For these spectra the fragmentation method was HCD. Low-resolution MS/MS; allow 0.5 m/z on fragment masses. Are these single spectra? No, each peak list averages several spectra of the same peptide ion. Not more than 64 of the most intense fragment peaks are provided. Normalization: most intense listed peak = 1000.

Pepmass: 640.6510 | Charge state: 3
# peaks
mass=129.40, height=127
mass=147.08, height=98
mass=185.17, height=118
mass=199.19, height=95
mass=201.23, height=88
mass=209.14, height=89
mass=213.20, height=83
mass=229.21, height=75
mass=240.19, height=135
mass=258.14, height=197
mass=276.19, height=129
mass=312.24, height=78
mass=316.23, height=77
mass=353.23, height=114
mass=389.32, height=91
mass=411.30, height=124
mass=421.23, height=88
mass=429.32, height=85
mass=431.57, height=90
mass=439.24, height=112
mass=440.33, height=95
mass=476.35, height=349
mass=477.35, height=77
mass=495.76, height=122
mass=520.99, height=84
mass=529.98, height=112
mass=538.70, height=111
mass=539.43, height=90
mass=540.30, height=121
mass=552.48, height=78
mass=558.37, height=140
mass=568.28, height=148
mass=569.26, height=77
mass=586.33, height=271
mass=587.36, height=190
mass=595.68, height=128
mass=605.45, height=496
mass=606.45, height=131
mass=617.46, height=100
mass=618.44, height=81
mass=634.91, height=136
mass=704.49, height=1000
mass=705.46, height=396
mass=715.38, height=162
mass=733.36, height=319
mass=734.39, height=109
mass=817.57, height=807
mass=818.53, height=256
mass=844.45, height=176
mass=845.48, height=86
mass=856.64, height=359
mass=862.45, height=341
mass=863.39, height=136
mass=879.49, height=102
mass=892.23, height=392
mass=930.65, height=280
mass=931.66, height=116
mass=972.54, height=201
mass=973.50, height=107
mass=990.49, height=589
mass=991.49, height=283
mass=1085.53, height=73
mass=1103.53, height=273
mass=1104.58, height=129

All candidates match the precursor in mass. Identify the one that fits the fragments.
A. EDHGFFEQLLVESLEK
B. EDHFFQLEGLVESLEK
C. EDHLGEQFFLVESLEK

Choice A, EDHGFFEQLLVESLEK. The number of matched b and y ions is 18 for A, 10 for B and 9 for C.

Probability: 0.99
Fragment ions: 147.08 [y1] | 276.19 [y2] | 389.32 [y3] | 476.35 [y4] | 605.45 [y5] | 704.49 [y6] | 817.57 [y7] | 930.65 [y8] | 529.98 [y9++] | 439.24 [b4] | 586.33 [b5] | 733.36 [b6] | 862.45 [b7] | 990.49 [b8] | 495.76 [b8++] | 1103.53 [b9] | 552.48 [b9++] | 421.23 [b4-H2O] | 568.28 [b5-H2O] | 715.38 [b6-H2O] | 844.45 [b7-H2O] | 1085.53 [b9-H2O] | 411.30 [a4] | 558.37 [a5] | 634.91 [p-H2O+++] | 477.35 [y4 M+1] | 606.45 [y5 M+1] | 705.46 [y6 M+1] | 734.39 [b6 M+1] | 818.53 [y7 M+1] | 845.48 [b7-H2O M+1] | 863.39 [b7 M+1] | 931.66 [y8 M+1] | 991.49 [b8 M+1] | 1104.58 [b9 M+1]